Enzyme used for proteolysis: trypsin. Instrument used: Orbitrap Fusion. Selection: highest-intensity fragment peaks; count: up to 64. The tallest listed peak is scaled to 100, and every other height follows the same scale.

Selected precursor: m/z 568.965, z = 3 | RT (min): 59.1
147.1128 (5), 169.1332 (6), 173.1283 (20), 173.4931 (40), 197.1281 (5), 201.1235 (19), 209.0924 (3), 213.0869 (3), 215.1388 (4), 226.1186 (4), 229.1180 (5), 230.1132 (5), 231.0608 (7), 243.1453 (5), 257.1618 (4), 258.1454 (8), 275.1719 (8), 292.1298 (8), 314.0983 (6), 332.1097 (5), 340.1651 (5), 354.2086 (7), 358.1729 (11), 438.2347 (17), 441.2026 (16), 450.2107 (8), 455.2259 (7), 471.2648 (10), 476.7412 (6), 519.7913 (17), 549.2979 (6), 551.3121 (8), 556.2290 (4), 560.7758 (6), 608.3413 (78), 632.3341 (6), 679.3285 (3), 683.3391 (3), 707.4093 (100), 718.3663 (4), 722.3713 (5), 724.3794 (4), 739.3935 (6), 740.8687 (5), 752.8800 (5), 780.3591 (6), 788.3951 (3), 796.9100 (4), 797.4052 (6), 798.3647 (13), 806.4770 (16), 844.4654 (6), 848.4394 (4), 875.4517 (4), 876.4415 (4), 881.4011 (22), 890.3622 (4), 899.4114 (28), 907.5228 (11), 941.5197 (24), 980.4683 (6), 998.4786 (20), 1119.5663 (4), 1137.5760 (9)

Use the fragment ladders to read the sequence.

The precursor, m/z 568.965 with charge state 3+, has neutral mass 1703.873 Da.

y series, reading in from the C-terminus, initial value water plus a proton (19.018):
y1 147.1128: +128.0950 = K
y2 275.1719: +128.0591 = Q
y3 438.2347: +163.0628 = Y
y5 608.3413: +170.1066 = a gap (could be A + V, or G + L/I, in either order)
y6 707.4093: +99.0680 = V
y7 806.4770: +99.0677 = V
y8 907.5228: +101.0458 = T
y10 1137.5760: +230.0532 = perhaps D + D
Going from the last y ion to the whole peptide (MH+): 567.30 = an unresolved gap

b fragments, read from the N-terminus, starting with one proton (1.007):
b2 243.1453: +242.1380 = a gap (could be E + L/I, or K + N, in either order)
b3 358.1729: +115.0276 = D
b4 455.2259: +97.0530 = P
b6 683.3391: +228.1132 = a gap (could be D + L/I, or E + V, or M + P, in either order)
b7 798.3647: +115.0256 = D
b8 899.4114: +101.0467 = T
b9 998.4786: +99.0672 = V

b 455.2259 plus y 1137.5760 differs from the neutral mass plus two protons by 113.09 = L/I
b 683.3391 plus y 1137.5760 differs from the neutral mass plus two protons by 115.03 = perhaps D

Partial sequence: <gap 242.1380>DPL<gap 115.03>DTVV<gap 170.1066>YQK. I and L are not distinguished.

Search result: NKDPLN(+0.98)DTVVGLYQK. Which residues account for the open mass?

242.1380 = NK (calculated 242.138)
115.03 = N(+0.98) (calculated 115.027)
170.1066 = GL (calculated 170.106)
Whole peptide: calculated 1703.873 Da, measured 1703.873.

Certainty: 99%
Peak assignments: y6 at 707.41 | y5 at 608.34 | b8 at 899.41 | b8-H2O at 881.40 | TV-CO internal at 173.13 | b9 at 998.48 | TV internal at 201.12 | y3 at 438.23 | y7 at 806.48 | b8-H2O++ at 441.20 | b7 at 798.36 | b3 at 358.17 | y8 at 907.52 | y10 at 1137.58 | b8++ at 450.21 | YQ internal at 292.13 | y2 at 275.17 | y2-NH3 at 258.15 | y6++ at 354.21 | b4 at 455.23 | N(+0.98)D internal at 231.06 | b7-H2O at 780.36 | N(+0.98)DT-H2O internal at 314.10 | y10-NH3++ at 560.78 | b9-H2O at 980.47 | y1 at 147.11 | b2 at 243.15 | N(+0.98)DT internal at 332.11 | LN(+0.98) internal at 229.12 | b3-H2O at 340.17 | b2-NH3 at 226.12 | y2-H2O at 257.16 | y10-H2O at 1119.57 | b6 at 683.34 | DP internal at 213.09